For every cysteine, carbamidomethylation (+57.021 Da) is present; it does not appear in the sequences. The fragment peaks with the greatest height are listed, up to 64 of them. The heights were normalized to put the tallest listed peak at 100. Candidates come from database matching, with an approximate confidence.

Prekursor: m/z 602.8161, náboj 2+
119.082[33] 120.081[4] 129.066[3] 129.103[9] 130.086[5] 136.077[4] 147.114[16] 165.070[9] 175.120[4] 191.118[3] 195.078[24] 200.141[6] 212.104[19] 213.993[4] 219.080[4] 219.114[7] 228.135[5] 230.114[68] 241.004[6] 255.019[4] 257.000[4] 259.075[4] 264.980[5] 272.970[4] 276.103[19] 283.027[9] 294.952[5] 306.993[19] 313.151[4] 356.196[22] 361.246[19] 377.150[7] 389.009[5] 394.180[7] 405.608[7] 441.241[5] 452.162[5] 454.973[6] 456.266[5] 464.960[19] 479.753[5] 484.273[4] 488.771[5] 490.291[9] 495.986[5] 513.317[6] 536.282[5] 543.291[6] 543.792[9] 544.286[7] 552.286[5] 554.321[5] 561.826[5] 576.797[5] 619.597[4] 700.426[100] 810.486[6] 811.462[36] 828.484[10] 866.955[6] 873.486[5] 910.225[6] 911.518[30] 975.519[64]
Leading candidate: TQM[Oxidation]QPLETLK
Match confidence: 0.99
Runners-up: none
Mods: oxidation on M3; Error: +0.6 ppm; Matched intensity: 56%; Cleavages seen: 6 of 9; Protein match: AT-rich interactive domain-containing protein 4A (ARID4A, P29374); Taxon: Homo sapiens; Measured neutral mass: 1203.618 Da; Order not fixed by the main ion series: T1-Q2, P5-L6, T8-L9
Marked peaks:
147.114,y(1)+
361.246,y(3)+
490.291,y(4)+
700.426,y(6)+
828.484,y(7)+
975.519,y(8)+
230.114,b(2)+
377.150,b(3)+
129.103,y(1)-H2O+
130.086,y(1)-NH3+
811.462,y(7)-NH3+
911.518,y(8)-CH4SO+
479.753,y(8)-NH3++
543.291,y(9)-H2O++
212.104,b(2)-H2O+
313.151,b(3)-CH4SO+
276.103,int QM[Oxidation]
554.321,int PLETL

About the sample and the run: The sample is from Homo sapiens. Protease for the digest: trypsin. How were the ions fragmented? By HCD.